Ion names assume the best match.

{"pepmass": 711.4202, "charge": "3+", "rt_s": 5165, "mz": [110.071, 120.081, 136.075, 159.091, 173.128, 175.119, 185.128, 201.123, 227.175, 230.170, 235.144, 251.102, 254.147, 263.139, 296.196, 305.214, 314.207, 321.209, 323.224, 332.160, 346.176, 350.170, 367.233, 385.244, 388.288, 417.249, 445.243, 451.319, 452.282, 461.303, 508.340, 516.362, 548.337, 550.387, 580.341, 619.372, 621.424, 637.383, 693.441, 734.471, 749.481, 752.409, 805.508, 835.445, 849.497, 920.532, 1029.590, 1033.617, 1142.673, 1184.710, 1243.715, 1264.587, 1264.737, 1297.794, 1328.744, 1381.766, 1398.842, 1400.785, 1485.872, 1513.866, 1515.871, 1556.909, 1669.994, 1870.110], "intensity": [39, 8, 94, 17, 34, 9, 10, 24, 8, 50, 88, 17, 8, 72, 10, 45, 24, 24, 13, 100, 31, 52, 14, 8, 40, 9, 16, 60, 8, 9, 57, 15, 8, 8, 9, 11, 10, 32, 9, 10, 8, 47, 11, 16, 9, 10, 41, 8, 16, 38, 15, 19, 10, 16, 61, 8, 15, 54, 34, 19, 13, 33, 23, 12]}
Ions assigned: 451.319 y1 +K(+304.21), 508.340 y2 +G, 637.383 y3 +E, 752.409 y4 +D, 1184.710 y5 +K(+304.21), 1297.794 y6 +L, 1398.842 y7 +T, 1485.872 y8 +S, 1556.909 y9 +A, 1669.994 y10 +L, 1870.110 y12 +SI, 263.139 b2 +VY, 350.170 b3 +S, 619.372 y3-H2O, 332.160 b3-H2O, 445.243 b4-H2O, 235.144 a2, 173.128 internal SI-CO, 185.128 internal LA, 201.123 internal SI, 227.175 internal IL, 251.102 internal YS, 296.196 internal SIL-H2O, 314.207 internal SIL, 385.244 internal SILA, 548.337 internal K(+304.21)D, 734.471 internal STLK(+304.21), 136.075 imm(Y), 305.214 tag ion
Call: VYSILASTLK(+304.21)DEGK(+304.21)
Certainty: 99%
Modified residues: a TMTpro tag on K10 and a TMTpro tag on K14
Elemental formula: C84[13C]14H164N18[15N]4O29
Monoisotopic mass: 2131.2386 Da
Intensity explained: 61%
Bond coverage: 12 of 13
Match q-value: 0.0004
Species: Mus musculus
Precursor neutral mass: 2131.239 Da

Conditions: This one is from Mus musculus. Sample conditions: material: chondrocytes; extract: total protein (unenriched); fraction: 02. Proteolysis: trypsin. Data acquired on Orbitrap Fusion Lumos.